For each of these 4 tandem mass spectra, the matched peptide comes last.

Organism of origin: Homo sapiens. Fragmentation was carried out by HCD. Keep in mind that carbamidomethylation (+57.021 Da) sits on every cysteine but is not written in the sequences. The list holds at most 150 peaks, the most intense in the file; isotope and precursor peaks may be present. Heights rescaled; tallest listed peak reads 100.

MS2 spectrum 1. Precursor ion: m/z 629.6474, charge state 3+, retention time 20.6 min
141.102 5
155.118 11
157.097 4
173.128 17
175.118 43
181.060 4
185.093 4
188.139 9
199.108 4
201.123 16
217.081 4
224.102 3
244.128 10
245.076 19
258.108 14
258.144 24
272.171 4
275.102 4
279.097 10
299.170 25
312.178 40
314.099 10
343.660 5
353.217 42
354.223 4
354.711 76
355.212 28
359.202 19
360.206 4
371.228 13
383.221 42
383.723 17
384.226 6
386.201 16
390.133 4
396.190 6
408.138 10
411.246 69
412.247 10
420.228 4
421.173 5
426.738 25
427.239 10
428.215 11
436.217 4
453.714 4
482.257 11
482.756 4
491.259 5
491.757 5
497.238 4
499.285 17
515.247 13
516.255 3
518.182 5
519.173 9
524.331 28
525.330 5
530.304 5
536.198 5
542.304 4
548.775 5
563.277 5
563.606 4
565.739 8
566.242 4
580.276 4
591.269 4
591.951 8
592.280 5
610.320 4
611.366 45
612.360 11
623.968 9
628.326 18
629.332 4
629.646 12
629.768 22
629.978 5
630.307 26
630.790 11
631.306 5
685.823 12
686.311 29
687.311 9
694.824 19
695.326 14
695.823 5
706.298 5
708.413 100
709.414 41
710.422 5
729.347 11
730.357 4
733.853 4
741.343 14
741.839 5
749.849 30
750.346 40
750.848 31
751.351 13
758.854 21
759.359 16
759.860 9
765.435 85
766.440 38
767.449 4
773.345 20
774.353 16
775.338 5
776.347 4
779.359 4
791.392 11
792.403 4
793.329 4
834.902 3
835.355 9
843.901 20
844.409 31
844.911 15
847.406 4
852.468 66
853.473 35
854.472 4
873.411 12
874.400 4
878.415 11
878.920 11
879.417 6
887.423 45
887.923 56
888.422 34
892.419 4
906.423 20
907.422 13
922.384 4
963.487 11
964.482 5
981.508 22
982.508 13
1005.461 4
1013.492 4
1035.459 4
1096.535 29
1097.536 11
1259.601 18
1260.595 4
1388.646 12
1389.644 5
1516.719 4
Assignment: [+42.0106]-ISKQEYDESGPSIVHR
P(correct): 0.98
Alternative assignments: none
Ion assignments: y1 = 175.118, y2 = 312.178, y3 = 411.246, y4 = 524.331, y5 = 611.366, y6 = 708.413, y6^2 = 354.711, y7 = 765.435, y7^2 = 383.221, y8 = 852.468, y8^2 = 426.738, y9 = 981.508, y9^2 = 491.259, y10 = 1096.535, y10^2 = 548.775, y11 = 1259.601, y12 = 1388.646, y12^2 = 694.824, y13^2 = 758.854, b3 = 371.228, b4 = 499.285, b6 = 791.392, b7 = 906.423, b7^2 = 453.714, b8 = 1035.459, y12-H2O^2 = 685.823, y12-NH3^2 = 686.311, y13-H2O^2 = 749.849, y13-NH3^2 = 750.346, b3-H2O = 353.217, b4-NH3 = 482.257, b5-H2O = 610.320, prec-NH3^3 = 623.968, prec^3 = 629.646, internal PS-CO = 157.097, internal SI-CO = 173.128, internal PS = 185.093, internal SI = 201.123, internal ES = 217.081, internal DE = 245.076, internal QE = 258.108, internal YD = 279.097, internal KQE = 386.201, internal EYD = 408.138, internal QEY = 421.173, internal QEYD = 536.198, b3-H2O 13C = 354.223, y6^2 13C = 355.212, y7^2 13C = 383.723, y7^2 13C2 = 384.226, y3 13C = 412.247, y8^2 13C = 427.239, y9^2 13C = 491.757, y4 13C = 525.330, prec^3 13C = 629.978, y12^2 13C = 695.326, y12^2 13C2 = 695.823, y6 13C = 709.414, y6 13C2 = 710.422, y13-NH3^2 13C = 750.848, y13-NH3^2 13C2 = 751.351, y13^2 13C = 759.359, y13^2 13C2 = 759.860, y7 13C = 766.440, y7 13C2 = 767.449, y8 13C = 853.473, y8 13C2 = 854.472, b7 13C = 907.422, y9 13C = 982.508, y10 13C = 1097.536, y11 13C = 1260.595, y12 13C = 1389.644

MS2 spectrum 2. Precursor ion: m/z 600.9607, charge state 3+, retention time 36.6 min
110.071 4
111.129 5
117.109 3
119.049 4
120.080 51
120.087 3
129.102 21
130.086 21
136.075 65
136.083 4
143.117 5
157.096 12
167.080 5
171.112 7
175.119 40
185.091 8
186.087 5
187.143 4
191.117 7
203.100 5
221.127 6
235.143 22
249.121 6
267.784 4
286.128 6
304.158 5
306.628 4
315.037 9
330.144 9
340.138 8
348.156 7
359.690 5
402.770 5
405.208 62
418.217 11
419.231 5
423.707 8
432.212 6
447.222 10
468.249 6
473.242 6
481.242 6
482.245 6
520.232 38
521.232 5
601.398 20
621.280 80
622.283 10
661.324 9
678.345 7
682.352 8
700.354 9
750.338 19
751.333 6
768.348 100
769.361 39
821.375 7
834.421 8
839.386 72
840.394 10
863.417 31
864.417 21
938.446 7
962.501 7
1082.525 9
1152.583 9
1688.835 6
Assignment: [+43.0058]-NRTTPSYVAFTDTER
P(correct): 0.90
Alternative assignments: none
Ion assignments: y1 = 175.119, y2 = 304.158, y3 = 405.208, y4 = 520.232, y5 = 621.280, y6 = 768.348, y7 = 839.386, y8 = 938.446, b7 = 863.417, b7^2 = 432.212, y6-H2O = 750.338, y7-H2O = 821.375, internal VA-CO = 143.117, internal PS-CO = 157.096, internal PS-H2O = 167.080, internal VA = 171.112, internal PS = 185.091, internal TT = 203.100, internal FT-CO = 221.127, internal FT = 249.121, internal PSY-H2O = 330.144, internal PSY = 348.156, internal PSYV = 447.222, internal YVAF = 481.242, imm F = 120.080, imm Y = 136.075, y4 13C = 521.232, y5 13C = 622.283, y7 13C = 840.394, b7 13C = 864.417

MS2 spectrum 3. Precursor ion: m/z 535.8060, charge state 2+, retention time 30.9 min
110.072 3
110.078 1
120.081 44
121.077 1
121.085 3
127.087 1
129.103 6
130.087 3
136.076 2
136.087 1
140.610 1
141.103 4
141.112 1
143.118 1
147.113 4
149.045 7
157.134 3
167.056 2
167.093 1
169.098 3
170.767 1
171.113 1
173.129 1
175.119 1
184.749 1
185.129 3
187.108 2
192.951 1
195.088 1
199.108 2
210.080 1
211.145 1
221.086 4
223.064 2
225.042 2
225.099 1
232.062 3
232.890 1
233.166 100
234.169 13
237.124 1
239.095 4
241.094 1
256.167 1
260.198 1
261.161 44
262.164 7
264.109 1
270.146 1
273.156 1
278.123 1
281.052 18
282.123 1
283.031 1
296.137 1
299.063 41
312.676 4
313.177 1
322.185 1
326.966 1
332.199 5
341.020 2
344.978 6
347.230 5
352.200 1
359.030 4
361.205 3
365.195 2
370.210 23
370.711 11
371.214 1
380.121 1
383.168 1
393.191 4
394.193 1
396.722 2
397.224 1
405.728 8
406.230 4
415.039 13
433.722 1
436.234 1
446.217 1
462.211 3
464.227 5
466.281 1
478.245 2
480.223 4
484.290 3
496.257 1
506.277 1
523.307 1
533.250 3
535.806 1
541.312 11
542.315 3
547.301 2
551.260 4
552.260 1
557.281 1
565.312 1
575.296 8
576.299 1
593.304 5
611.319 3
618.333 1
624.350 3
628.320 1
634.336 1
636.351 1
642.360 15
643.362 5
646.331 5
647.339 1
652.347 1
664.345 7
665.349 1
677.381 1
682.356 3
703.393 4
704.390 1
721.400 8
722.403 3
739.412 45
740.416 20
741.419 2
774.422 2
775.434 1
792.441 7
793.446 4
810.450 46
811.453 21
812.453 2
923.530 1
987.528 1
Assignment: FIAPTGHSLK
P(correct): 0.99
Alternative assignments: none
Ion assignments: y1 = 147.113, y2 = 260.198, y3 = 347.230, y4 = 484.290, y5 = 541.312, y6 = 642.360, y7 = 739.412, y7^2 = 370.210, y8 = 810.450, y8^2 = 405.728, y9 = 923.530, b2 = 261.161, b3 = 332.199, y1-H2O = 129.103, y1-NH3 = 130.087, y4-H2O = 466.281, y6-H2O = 624.350, y6-H2O^2 = 312.676, y7-H2O = 721.400, y7-H2O^2 = 361.205, y8-H2O = 792.441, y8-H2O^2 = 396.722, a2 = 233.166, prec^2 = 535.806, internal AP-CO = 141.103, internal IA-CO = 157.134, internal GH-CO = 167.093, internal AP = 169.098, internal PT-CO = 171.113, internal IA = 185.129, internal GH = 195.088, internal PT = 199.108, internal HS = 225.099, internal GHS-H2O = 264.109, internal APT = 270.146, internal TGH-H2O = 278.123, internal GHS = 282.123, internal TGH = 296.137, internal TGHS = 383.168, internal PTGH = 393.191, internal PTGHS = 480.223, internal PTGHSL = 593.304, imm H = 110.072, imm F = 120.081, imm F 13C = 121.085, a2 13C = 234.169, b2 13C = 262.164, y6-H2O^2 13C = 313.177, y7^2 13C = 370.711, y7^2 13C2 = 371.214, internal PTGH 13C = 394.193, y8-H2O^2 13C = 397.224, y8^2 13C = 406.230, y5 13C = 542.315, y6 13C = 643.362, y7-H2O 13C = 722.403, y7 13C = 740.416, y7 13C2 = 741.419, y8-H2O 13C = 793.446, y8 13C = 811.453, y8 13C2 = 812.453

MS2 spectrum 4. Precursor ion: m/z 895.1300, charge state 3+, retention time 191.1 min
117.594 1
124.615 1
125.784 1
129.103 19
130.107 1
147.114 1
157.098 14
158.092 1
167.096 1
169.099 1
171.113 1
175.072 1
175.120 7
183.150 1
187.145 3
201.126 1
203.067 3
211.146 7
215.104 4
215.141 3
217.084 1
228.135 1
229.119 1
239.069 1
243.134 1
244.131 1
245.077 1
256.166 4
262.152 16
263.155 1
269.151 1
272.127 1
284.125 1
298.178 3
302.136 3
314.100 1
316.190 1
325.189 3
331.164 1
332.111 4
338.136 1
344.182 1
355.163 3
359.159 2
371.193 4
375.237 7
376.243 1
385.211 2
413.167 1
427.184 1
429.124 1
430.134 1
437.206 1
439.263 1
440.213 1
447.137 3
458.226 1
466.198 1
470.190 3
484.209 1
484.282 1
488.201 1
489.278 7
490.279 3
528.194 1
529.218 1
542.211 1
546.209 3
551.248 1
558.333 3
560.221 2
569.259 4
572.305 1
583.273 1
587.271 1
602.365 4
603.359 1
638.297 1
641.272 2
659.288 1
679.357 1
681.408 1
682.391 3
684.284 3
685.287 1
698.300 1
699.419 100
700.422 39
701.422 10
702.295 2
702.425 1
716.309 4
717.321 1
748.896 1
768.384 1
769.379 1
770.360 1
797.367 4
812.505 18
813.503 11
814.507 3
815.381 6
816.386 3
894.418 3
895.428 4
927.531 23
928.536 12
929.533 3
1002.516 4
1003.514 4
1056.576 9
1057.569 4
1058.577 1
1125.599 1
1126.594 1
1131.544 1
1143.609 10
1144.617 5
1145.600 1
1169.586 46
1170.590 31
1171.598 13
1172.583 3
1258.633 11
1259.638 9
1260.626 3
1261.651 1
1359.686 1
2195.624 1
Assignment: [+43.0058]-IPEYLNFIHGVVDSEDLPLNISR
P(correct): 0.90
Alternative assignments: none
Ion assignments: y1 = 175.120, y2 = 262.152, y3 = 375.237, y4 = 489.278, y5 = 602.365, y6 = 699.419, y7 = 812.505, y8 = 927.531, y9 = 1056.576, y10 = 1143.609, y10^2 = 572.305, y11 = 1258.633, y12^2 = 679.357, b1 = 157.098, y1-NH3 = 158.092, y6-H2O = 681.408, y6-NH3 = 682.391, y10-H2O = 1125.599, a1 = 129.103, internal DS-CO = 175.072, internal LP-CO = 183.150, internal IS = 201.126, internal DS = 203.067, internal LP = 211.146, internal VD = 215.104, internal SE = 217.084, internal LN = 228.135, internal DL = 229.119, internal ED = 245.077, internal GVV = 256.166, internal VDS-H2O = 284.125, internal VDS = 302.136, internal DSE-H2O = 314.100, internal PLN = 325.189, internal DSE = 332.111, internal GVVD = 371.193, internal DSED = 447.137, a1 13C = 130.107, y2 13C = 263.155, y3 13C = 376.243, y4 13C = 490.279, y6 13C = 700.422, y6 13C2 = 701.422, y6 13C3 = 702.425, y7 13C = 813.503, y7 13C2 = 814.507, y8 13C = 928.536, y8 13C2 = 929.533, y10-H2O 13C = 1126.594, y10 13C = 1144.617, y11 13C = 1259.638